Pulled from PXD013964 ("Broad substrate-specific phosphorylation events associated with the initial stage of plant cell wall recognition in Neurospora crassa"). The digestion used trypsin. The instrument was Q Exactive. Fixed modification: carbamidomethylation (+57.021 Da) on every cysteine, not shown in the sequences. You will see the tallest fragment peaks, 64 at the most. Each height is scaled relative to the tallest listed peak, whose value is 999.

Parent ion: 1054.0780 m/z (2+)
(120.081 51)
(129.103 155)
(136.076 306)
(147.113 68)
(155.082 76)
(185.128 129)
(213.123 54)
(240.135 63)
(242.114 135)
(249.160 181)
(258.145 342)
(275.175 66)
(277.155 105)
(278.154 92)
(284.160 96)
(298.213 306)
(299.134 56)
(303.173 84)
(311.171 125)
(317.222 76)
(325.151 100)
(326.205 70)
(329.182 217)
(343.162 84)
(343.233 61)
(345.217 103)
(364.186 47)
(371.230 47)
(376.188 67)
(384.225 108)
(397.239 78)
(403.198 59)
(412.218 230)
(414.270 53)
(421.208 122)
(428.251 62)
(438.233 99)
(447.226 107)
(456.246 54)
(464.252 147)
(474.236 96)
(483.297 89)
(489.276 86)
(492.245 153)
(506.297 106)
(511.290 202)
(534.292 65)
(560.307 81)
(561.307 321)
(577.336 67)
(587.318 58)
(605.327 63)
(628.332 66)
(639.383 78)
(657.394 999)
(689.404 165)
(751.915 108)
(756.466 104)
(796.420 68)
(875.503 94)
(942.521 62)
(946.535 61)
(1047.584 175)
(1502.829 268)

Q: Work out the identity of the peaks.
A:
y1: 147.11
y2: 278.15
y4: 464.25
y5: 561.31
y6: 689.40
y8: 875.50
y9: 946.54
y10: 1047.58
y15: 1502.83
y15++: 751.92
b2: 277.16
b3: 364.19
b4: 421.21
b5: 534.29
b6: 605.33
y1-H2O: 129.10
y4-NH3: 447.23
b4-H2O: 403.20
b6-H2O: 587.32
a2: 249.16
a5: 506.30
a6: 577.34
int. LSG-H2O: 240.14
int. PGS: 242.11
int. LSG: 258.15
int. PSV: 284.16
int. SGLA: 329.18
int. PGST: 343.16
int. LSGL: 371.23
int. PGSTI: 456.25
immonium Y: 136.08

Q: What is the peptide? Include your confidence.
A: YLSGLAPGSTITASVKPSVMK [0.99]